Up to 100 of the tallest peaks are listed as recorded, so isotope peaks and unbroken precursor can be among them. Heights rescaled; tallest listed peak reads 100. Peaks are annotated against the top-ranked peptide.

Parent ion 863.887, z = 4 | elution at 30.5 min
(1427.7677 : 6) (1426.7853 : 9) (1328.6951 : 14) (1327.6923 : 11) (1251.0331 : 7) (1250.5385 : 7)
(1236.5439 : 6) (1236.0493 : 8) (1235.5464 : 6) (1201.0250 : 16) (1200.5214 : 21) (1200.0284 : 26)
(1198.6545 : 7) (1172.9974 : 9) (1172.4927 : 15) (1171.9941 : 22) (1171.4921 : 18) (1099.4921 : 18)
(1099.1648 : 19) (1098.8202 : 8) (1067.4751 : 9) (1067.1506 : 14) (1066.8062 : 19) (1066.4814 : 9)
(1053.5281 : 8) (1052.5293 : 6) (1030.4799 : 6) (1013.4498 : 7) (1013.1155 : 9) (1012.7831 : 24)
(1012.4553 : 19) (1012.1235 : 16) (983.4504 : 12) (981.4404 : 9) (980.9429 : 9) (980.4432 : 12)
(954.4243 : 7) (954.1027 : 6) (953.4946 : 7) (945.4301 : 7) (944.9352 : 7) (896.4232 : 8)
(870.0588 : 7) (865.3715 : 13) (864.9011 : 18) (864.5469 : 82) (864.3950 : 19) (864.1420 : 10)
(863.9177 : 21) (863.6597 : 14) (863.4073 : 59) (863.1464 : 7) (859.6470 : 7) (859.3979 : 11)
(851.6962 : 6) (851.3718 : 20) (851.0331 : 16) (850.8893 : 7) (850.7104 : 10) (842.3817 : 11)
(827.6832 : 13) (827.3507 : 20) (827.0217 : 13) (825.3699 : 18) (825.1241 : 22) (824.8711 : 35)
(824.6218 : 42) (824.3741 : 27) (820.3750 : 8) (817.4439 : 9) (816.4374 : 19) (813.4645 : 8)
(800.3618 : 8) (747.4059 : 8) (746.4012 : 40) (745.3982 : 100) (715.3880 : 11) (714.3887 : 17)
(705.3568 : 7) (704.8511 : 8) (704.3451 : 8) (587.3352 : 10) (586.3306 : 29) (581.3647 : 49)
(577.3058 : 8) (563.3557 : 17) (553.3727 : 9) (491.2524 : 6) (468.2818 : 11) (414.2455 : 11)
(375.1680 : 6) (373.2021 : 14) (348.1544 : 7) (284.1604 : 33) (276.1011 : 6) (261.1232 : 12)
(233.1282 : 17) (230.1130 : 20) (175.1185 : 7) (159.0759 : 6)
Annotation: 159.0759: b2, 175.1185: y1, 348.1544: int(PYS), 373.2021: y7²⁺, 375.1680: int(STW), 414.2455: y4, 577.3058: y5, 745.3982: y7, 746.4012: y7+i, 747.4059: y7+2i, 800.3618: y21³⁺, 816.4374: y8, 817.4439: y8+i, 824.3741: y30⁴⁺, 824.6218: y30⁴⁺+i, 824.8711: y30⁴⁺+2i, 825.1241: y30⁴⁺+3i, 842.3817: y15²⁺, 859.3979: prec-H2O⁴⁺, 859.6470: prec-H2O⁴⁺+i, 953.4946: y9, 954.1027: y26³⁺, 983.4504: b10, 1012.1235: y28³⁺, 1012.4553: y28³⁺+i, 1012.7831: y28³⁺+2i, 1013.1155: y28³⁺+3i, 1066.4814: y29³⁺, 1098.8202: y30³⁺, 1200.0284: y21²⁺, 1200.5214: y21²⁺+i, 1201.0250: y21²⁺+2i, 1235.5464: y22²⁺, 1236.0493: y22²⁺+i, 1236.5439: y22²⁺+2i, 1250.5385: b23²⁺, 1251.0331: b23²⁺+i
Call: SAPYSSGPVHAPESTWDHDMFAEHAPAYPAAR (90%)
Theoretical neutral mass: 3451.5316 Da | Matched intensity: 39% | Cleavages seen: 13 of 31 | Order taken from the database: S1-A2, G7-H10, P12-D17, H18-E23, P26-A27, P29-A31

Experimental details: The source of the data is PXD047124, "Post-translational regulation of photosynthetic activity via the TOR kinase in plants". Organism(s): Nicotiana benthamiana. Conditions of this sample: material: leaf; treatment: vehicle (DMSO). The protease used was trypsin. Note that the data were acquired on Q Exactive with HCD fragmentation.